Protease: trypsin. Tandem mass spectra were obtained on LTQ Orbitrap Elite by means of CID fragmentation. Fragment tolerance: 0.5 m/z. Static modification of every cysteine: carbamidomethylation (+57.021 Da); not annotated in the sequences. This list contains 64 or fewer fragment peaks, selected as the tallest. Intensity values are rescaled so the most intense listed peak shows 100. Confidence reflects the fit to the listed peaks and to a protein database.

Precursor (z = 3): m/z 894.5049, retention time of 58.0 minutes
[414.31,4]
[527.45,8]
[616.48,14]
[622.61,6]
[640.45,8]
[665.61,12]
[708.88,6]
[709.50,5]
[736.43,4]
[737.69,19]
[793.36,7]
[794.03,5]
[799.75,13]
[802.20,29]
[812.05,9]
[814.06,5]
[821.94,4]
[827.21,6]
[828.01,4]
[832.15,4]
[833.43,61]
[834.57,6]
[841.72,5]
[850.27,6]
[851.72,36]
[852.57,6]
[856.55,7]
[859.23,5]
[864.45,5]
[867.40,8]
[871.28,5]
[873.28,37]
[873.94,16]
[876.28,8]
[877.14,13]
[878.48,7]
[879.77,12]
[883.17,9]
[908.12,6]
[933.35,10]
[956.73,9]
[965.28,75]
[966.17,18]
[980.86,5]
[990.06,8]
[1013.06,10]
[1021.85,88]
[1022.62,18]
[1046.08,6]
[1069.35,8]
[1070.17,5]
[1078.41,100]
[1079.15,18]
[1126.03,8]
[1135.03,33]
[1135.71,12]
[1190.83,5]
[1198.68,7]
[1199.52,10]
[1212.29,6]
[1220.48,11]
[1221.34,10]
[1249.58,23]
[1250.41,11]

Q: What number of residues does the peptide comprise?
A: It has 25 residues.

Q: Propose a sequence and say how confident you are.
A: AITQLILNLVEGSPIKLM[Oxidation]DGGAQKR
Confidence in the match: 99%

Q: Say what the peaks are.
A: y6 (616.48), y8 (878.48), y12++ (665.61), y13++ (708.88), y14++ (737.69), y15++ (802.20), y16++ (851.72), y17++ (908.12), y18++ (965.28), y19++ (1021.85), y20++ (1078.41), y21++ (1135.03), y22++ (1198.68), y22+++ (799.75), y23++ (1249.58), y23+++ (833.43), b5 (527.45), b6 (640.45), b8 (867.40), b7-NH3 (736.43)

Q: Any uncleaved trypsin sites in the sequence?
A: Yes; the enzyme missed 2, after K16 and K24.

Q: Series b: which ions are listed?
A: b5, b6 and b8.

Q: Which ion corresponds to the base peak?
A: That's y20++ at m/z 1078.41, in other words the last 20 residues (ILNLVEGSPIKLMDGGAQKR), charge 2+.